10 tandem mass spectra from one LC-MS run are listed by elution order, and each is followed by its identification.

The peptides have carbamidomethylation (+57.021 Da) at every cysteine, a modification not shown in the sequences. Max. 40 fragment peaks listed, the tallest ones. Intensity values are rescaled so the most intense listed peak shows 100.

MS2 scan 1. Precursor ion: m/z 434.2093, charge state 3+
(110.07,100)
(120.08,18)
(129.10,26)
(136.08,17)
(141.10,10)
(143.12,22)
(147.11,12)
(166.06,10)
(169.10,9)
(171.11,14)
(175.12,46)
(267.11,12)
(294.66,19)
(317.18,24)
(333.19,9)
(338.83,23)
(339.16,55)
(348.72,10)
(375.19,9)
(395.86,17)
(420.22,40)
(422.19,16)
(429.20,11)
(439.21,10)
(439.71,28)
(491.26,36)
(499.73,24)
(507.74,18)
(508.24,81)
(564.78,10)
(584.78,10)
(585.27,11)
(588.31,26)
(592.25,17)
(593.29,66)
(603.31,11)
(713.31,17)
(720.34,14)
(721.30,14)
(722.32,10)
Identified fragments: 110.07 H immonium, 120.08 F immonium, 136.08 Y immonium, 175.12 y1, 294.66 y6++, 333.19 y3, 420.22 y4, 422.19 b3, 491.26 y5, 588.31 y6, 713.31 b6
Candidates, best first:
1) FHHYGAPASGTR, 99%
Source protein: Family with sequence similarity 83 member G (FAM83G, A0AAA9S0Z9); Location: 741-752

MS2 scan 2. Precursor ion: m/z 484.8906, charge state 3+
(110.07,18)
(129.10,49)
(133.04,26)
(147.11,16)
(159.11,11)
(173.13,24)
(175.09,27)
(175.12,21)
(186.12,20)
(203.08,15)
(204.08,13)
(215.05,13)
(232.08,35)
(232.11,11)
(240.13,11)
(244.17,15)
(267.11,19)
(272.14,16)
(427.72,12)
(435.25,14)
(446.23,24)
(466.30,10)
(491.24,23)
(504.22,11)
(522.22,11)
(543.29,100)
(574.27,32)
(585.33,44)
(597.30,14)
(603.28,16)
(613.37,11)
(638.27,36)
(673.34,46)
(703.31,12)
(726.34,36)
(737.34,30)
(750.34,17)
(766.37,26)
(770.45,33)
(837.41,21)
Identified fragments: 110.07 H immonium, 133.04 C(cam) immonium, 175.12 y1, 267.11 b2, 272.14 y5++, 446.23 y4, 504.22 b9++, 522.22 b5, 543.29 y5, 603.28 b6-H2O, 703.31 y6, 750.34 b7
Candidates, best first:
1) EHPASVECPSSPR, 99%
Source protein: Ladinin 1 (LAD1, A0A3S5ZP82); Location: 235-247

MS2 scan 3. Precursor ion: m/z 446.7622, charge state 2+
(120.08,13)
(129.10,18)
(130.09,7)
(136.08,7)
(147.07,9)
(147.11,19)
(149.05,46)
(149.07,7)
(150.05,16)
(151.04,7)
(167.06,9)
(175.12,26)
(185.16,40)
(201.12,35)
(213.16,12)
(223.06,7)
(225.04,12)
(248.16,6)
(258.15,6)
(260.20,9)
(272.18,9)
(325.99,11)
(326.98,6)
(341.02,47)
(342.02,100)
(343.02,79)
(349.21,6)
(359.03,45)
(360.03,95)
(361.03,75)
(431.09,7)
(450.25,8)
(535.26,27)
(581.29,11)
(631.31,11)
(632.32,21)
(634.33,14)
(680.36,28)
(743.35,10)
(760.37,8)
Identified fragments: 129.10 y1-H2O, 130.09 y1-NH3, 147.11 y1, 185.16 a2, 213.16 b2, 248.16 y2, 349.21 y3, 450.25 y4, 581.29 y5, 680.36 y6
Candidates, best first:
1) VIVMTTTK, 90%
Source protein: Isoleucine--tRNA ligase, mitochondrial (IARS2, G3MWG4); Location: 977-984

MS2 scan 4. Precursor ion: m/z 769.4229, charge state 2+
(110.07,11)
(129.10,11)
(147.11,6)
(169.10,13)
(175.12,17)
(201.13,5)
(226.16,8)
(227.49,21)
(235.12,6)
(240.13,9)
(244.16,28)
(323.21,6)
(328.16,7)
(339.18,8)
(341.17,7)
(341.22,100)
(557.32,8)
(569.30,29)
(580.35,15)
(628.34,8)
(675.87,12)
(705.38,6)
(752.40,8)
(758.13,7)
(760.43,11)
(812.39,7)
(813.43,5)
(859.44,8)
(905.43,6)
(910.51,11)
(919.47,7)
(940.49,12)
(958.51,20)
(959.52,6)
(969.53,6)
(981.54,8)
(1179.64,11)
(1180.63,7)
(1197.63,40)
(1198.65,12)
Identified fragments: 129.10 y1-H2O, 147.11 y1, 169.10 internal-PA, 201.13 internal-SL, 226.16 b2, 240.13 internal-PAA, 244.16 y2, 339.18 b3-H2O, 341.22 y3, 557.32 b5, 580.35 y6, 628.34 b6, 705.38 y15++, 760.43 p-H2O++, 859.44 b9, 910.51 y10, 940.49 b10-H2O, 958.51 b10, 981.54 y11, 1179.64 b13-H2O, 1180.63 b13-NH3, 1197.63 b13
Candidates, best first:
1) KPMSLASGSVPAAPPK, 99%
Source protein: Microtubule-associated protein 4 (MAP4, P36225); Location: 686-701

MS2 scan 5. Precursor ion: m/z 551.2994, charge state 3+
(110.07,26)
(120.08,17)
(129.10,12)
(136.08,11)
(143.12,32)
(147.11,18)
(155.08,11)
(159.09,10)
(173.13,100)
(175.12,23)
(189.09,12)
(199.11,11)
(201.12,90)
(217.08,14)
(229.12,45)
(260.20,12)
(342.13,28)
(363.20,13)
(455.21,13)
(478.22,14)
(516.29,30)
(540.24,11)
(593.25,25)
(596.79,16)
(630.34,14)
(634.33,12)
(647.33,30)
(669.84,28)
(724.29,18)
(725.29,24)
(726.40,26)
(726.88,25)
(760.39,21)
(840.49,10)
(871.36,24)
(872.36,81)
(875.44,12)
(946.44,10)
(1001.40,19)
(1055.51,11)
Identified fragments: 110.07 H immonium, 129.10 y1-H2O, 147.11 y1, 173.13 a2, 201.12 b2, 260.20 y2, 634.33 y11++, 669.84 y12++
Candidates, best first:
1) SLLANAEGDREVHIK, 90%
Source protein: Carbonic anhydrase 1 (CA1, Q1LZA1); Location: 229-243
Probably co-isolated: VEFMDDTSR, 2+, precursor 550.24. Ions: 175.12 y1, 229.12 b2, 363.20 y3, 478.22 y4, 593.25 y5, 871.36 y7

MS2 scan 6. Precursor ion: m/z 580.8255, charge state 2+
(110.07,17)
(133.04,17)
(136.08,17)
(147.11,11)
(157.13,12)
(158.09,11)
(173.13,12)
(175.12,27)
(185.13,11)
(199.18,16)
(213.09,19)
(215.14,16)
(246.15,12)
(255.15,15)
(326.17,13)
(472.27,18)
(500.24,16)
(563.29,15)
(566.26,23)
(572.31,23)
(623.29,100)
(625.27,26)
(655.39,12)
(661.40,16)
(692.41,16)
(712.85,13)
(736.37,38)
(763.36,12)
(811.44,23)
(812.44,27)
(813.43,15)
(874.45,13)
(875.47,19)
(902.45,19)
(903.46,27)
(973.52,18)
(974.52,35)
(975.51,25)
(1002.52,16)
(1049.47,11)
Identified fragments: 136.08 Y immonium, 158.09 y1-NH3, 175.12 y1, 255.15 y2-NH3, 500.24 b4, 572.31 p-NH3++, 661.40 y5
Candidates, best first:
1) REVDLYLPR, 90%
Probably co-isolated: RISIAGGSCVIGGGYGGR, 3+, precursor 579.63. Ions: 566.26 y6, 623.29 y7, 655.39 b7, 736.37 y8, 902.45 b9

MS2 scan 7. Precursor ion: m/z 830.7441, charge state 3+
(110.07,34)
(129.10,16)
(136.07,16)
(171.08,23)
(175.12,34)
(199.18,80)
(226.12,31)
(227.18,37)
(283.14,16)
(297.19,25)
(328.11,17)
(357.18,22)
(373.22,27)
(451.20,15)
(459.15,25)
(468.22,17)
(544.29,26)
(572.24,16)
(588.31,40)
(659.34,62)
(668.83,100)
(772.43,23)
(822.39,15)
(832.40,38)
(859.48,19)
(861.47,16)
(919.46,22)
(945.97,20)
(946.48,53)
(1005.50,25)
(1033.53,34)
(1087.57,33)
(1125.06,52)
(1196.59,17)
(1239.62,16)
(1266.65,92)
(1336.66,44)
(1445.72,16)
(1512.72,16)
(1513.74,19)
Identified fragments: 110.07 H immonium, 136.07 Y immonium, 175.12 y1, 199.18 a2, 227.18 b2, 373.22 y3, 588.31 y5, 659.34 y6, 772.43 y7, 1033.53 y10, 1196.59 y11, 1512.72 y14, 1513.74 y14 13C
Candidates, best first:
1) LLEGEDAHLSTQYSSSLASQPTR, 90%
Source protein: IF rod domain-containing protein (KRT42, A0A3Q1LSG0); Location: 398-420

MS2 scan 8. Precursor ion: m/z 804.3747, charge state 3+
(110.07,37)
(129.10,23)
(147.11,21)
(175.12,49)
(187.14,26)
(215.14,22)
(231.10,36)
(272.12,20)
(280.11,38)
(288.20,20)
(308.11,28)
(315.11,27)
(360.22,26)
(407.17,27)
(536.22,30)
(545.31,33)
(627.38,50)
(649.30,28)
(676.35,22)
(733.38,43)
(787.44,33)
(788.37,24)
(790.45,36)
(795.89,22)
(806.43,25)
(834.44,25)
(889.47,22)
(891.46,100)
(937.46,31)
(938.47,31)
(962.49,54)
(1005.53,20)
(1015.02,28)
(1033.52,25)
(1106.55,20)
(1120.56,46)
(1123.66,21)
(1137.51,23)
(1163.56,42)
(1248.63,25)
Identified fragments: 175.12 y1, 272.12 internal-EAA, 280.11 a2, 308.11 b2, 407.17 b3, 536.22 b4, 649.30 b5, 676.35 y6, 733.38 y7, 891.46 y9, 938.47 y19++, 962.49 y10, 1033.52 y11
Candidates, best first:
1) CFVEINEQGTEAAAGTGSEVSVR, 99%
Source protein: Serpin B10 (SERPINB10, A5PJK0); Location: 340-362

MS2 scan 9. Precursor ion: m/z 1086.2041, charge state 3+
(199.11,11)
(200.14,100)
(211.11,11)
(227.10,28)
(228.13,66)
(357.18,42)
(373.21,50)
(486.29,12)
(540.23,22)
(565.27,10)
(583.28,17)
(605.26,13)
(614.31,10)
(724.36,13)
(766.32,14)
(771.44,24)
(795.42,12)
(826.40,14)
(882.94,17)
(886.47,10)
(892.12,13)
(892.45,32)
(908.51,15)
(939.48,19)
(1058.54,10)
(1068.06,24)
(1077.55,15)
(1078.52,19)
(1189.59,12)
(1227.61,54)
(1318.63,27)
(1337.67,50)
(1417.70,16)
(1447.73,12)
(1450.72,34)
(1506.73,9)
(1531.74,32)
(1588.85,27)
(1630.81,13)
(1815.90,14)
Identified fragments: 199.11 internal-PT, 200.14 a2, 211.11 b2-NH3, 227.10 internal-EP, 228.13 b2, 357.18 b3, 373.21 y3, 486.29 y4, 540.23 internal-PPESE, 583.28 b5, 614.31 y11++, 1068.06 y19++, 1227.61 y11, 1337.67 y24++, 1450.72 y26++, 1506.73 y27-NH3++
Candidates, best first:
1) NIEPEPPESEPPTKLEELPEDEASLLPEK, 90%
Source protein: Transmembrane protein 79 (TMEM79, Q5E9U3); Location: 96-124

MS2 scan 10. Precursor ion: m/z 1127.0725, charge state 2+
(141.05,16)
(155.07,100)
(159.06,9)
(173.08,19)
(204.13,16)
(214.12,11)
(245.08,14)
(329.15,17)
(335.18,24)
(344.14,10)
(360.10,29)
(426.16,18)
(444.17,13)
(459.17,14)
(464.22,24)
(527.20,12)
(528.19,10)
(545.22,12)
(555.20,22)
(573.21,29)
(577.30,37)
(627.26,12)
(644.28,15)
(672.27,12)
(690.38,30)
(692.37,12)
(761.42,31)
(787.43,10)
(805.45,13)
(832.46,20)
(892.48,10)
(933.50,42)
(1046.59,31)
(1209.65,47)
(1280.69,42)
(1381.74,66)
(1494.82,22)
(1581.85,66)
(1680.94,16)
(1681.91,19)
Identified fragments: 204.13 y2, 214.12 b3, 245.08 internal-DE, 329.15 b4, 335.18 y3, 344.14 internal-DEV, 360.10 internal-DDE, 426.16 b5-H2O, 444.17 b5, 459.17 internal-VDDE, 464.22 y4, 545.22 a6, 555.20 b6-H2O, 573.21 b6, 577.30 y5, 690.38 y6, 761.42 y7, 832.46 y8, 933.50 y9, 1046.59 y10, 1209.65 y11, 1280.69 y12, 1381.74 y13, 1494.82 y14, 1581.85 y15
Candidates, best first:
1) GGVDDEVSLTAYITAALLEMGK, 99%
Source protein: Alpha-2-macroglobulin like 1 (A2ML1, F1MB32); Location: 1093-1114

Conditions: Organism(s): Bos taurus. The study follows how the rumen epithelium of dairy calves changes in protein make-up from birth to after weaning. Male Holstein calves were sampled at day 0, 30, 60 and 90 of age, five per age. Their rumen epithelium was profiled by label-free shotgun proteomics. Experimental condition: strain: Holstein; material: rumen epithelium. Peptides were generated by digestion with trypsin. Spectra were acquired by HCD fragmentation; the instrument was Q Exactive HF.